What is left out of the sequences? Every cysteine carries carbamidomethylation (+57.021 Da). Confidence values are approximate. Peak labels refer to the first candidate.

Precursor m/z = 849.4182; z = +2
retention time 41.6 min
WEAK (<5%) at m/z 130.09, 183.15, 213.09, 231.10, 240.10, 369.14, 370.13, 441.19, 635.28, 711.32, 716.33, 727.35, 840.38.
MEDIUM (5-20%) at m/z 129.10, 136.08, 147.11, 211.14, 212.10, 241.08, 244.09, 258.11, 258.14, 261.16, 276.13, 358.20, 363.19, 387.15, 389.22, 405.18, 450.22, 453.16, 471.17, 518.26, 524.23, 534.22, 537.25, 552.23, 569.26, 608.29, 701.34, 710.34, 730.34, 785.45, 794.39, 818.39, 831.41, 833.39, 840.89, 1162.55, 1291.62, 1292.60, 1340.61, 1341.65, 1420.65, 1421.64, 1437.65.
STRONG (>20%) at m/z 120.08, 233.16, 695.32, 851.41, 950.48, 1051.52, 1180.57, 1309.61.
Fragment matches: 120.08 [immonium F], 129.10 [y1-H2O], 130.09 [y1-NH3], 147.11 [y1], 213.09 [internal ET-H2O], 231.10 [internal ET], 233.16 [a2], 240.10 [internal QE-H2O], 258.11 [internal QE], 258.14 [y2-H2O], 261.16 [b2], 276.13 [internal FQ], 363.19 [y3], 389.22 [b3], 405.18 [internal FQE], 450.22 [y4], 518.26 [b4], 534.22 [internal FQEE], 537.25 [y5], 608.29 [y6], 695.32 [y7], 710.34 [y14-H2O++], 730.34 [b6-H2O], 794.39 [y8], 833.39 [y9-H2O], 840.89 [precursor-NH3++], 851.41 [y9], 950.48 [y10], 1051.52 [y11], 1162.55 [y12-H2O], 1180.57 [y12], 1292.60 [y13-NH3], 1309.61 [y13], 1420.65 [y14-NH3]
Suggested sequence: IFQEETVGVSASSSEK
Confidence in the match: 99%
Mods: none; Molecular formula: C72H116N18O29; Calculated mass: 1696.8156 Da; Precursor mass error: +3.7 ppm; Matched intensity: 76%; Backbone bonds with an ion: 13 of 15; Stretches of unproven order: I1-F2, S14-E15

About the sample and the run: Cleavage enzyme: trypsin. The fragments were produced by HCD.